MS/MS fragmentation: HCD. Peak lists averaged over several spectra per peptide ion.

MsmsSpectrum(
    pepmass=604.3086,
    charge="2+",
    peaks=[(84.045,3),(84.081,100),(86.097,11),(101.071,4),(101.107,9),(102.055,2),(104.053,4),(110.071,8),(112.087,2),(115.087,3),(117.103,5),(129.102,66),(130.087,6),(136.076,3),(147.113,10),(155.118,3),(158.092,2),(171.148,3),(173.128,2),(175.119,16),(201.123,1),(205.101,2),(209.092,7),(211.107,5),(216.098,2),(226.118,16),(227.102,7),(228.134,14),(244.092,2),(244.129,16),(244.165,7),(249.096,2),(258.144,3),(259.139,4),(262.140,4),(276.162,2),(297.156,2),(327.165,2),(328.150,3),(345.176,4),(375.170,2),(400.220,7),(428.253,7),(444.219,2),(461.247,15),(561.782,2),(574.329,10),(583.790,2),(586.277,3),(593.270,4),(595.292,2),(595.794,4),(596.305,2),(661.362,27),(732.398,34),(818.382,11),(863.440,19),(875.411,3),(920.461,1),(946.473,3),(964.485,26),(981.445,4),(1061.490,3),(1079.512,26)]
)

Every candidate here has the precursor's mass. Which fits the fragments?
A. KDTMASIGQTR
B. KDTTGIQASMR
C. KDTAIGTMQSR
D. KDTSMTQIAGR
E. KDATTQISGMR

The answer is KDTMASIGQTR, option A. For the b and y ions, the match counts are 10 for A, 6 for B, 8 for C, 6 for D and 5 for E.

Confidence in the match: 99%
Interpreted peaks:
ion	m/z
Imm-K-NH3	84.08
y7	732.40
y6	661.36
y9	964.49
y10	1079.51
y8	863.44
b2	244.13
b2-H2O	226.12
y1	175.12
y4	461.25
Imm-L/I	86.10
y5	574.33
a1	101.11
int. IGQT	400.22
b2-NH3	227.10
y2-NH3	259.14
precursor-NH3++	595.79
Imm-Q	101.07
b3	345.18
Imm-M	104.05
b3-NH3	328.15
int. SIG	258.14
Imm-Q-NH3	84.05
y9-H2O	946.47
Imm-R-NH3	112.09
b3-H2O	327.17
int. SI-CO	173.13
y4-NH3	444.22
precursor-NH3++ iso1	596.31
y1-NH3	158.09
int. SI	201.12